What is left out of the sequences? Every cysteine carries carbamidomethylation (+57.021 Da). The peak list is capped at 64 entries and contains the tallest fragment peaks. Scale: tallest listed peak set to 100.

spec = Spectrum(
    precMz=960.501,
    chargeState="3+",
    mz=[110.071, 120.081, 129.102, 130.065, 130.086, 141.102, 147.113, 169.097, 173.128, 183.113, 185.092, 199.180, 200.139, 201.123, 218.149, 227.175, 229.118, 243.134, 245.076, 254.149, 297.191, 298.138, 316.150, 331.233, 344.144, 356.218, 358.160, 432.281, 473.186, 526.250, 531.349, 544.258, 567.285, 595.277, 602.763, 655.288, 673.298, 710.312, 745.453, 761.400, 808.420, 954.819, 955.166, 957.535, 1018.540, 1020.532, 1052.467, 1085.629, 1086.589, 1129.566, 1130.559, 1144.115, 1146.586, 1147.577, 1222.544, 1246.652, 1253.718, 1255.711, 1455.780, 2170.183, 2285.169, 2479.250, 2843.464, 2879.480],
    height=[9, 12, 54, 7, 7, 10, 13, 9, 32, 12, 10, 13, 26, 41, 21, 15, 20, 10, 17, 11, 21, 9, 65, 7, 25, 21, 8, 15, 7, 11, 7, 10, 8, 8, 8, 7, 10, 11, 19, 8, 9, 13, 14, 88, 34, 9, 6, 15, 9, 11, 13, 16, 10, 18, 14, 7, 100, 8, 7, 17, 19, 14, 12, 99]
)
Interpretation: GTLEGHN[Deamidated]GWVTSLATTPAKPDLLLSGSR
ID confidence: 90%
Modified residues: deamidation on N7
Chemical formula: C126H203N35O42
Theoretical neutral mass: 2878.4825 Da
Explained intensity: 40%
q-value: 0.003
From protein: Small ribosomal subunit protein RACK1 (DASC09_035280, A0AAV5QN41)
Position in protein: 11-38
Measured neutral mass: 2878.481 Da
Residues whose order the peaks leave open: G1-E4, G5-H6, G8-V10, T11-T16, P17-A18, P20-D21, L22-R28
What each peak is:
110.071,imm(H)
254.149,b3-H2O
297.191,int. PAK
567.285,a6
595.277,b6
710.312,b7
745.453,y7
954.819,precursor-NH3³⁺
957.535,y9
1052.467,b10
1085.629,y10
1222.544,b12-H2O
1253.718,y12
2170.183,y21
2285.169,y22
2479.250,y24
2879.480,precursor

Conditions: Source species: Saccharomycopsis capsularis. The study asks whether the conserved tRNA-Leu(CAG) gene in Saccharomycopsis yeasts contributes to translation of CUG codons as leucine, particularly in sporulation genes. This dataset holds proteomic peak lists from wild-type S. capsularis grown under sporulation conditions, used to detect the amino acid at CUG codon sites. Recorded for this sample: strain: Y-17639; genotype: wild type; material: cells; medium: YM agar; time: 24 days; condition: sporulation. Proteins were proteolysed with trypsin. Analysis was carried out on Q Exactive. The software merged each recognised isotope cluster into one peak at charge 1.